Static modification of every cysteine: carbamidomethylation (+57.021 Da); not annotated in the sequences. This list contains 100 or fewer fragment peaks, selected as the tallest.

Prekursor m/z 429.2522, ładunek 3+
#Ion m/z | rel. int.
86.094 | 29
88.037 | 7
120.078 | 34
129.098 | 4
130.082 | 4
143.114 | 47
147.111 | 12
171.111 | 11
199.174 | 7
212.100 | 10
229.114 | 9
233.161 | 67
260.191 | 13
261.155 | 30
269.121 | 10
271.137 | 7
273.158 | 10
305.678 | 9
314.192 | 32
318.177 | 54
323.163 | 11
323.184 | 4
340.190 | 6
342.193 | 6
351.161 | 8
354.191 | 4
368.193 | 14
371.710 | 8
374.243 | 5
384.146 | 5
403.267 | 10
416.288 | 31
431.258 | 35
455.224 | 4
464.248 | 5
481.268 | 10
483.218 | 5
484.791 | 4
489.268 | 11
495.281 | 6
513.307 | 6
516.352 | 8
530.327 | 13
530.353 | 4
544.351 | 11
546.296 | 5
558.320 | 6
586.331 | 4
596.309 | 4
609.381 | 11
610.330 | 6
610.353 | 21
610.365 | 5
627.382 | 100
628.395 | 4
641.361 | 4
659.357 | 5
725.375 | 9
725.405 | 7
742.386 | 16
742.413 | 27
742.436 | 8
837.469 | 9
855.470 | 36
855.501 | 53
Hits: {"GLFIIDPNGVIK": "99%"}
Modified residues: none; Chemical formula: C61H100N14O16; Calculated mass: 1284.7442 Da; Error: -7.3 ppm; Matched intensity: 56%; Bond coverage: 8 of 11; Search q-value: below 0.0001
Fragment annotation: 147.111 [y1], 416.288 [y4], 530.327 [y5], 627.382 [y6], 314.192 [y6^2], 742.413 [y7], 371.710 [y7^2], 855.501 [y8], 484.791 [y9^2], 558.320 [y10^2], 171.111 [b2], 318.177 [b3], 431.258 [b4], 544.351 [b5], 513.307 [y5-17], 610.353 [y6-17], 305.678 [y6-17^2], 725.375 [y7-17], 837.469 [y8-18], 641.361 [b6-18], 403.267 [a4], 516.352 [a5], 269.121 [PNG internal], 271.137 [NGV internal], 368.193 [PNGV internal], 374.243 [LFI internal], 489.268 [FIID internal], 86.094 [imm L/I]

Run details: The sample analysed here came from Homo sapiens. Deep one-shot shotgun proteome profiling of an adult human dermal fibroblast cell line using a two-meter monolithic silica C18 capillary column without prefractionation. Triplicate measurements were merged to build a customised protein database for a project on iPS cells. Digestion was done with trypsin. Instrument | TripleTOF 5600.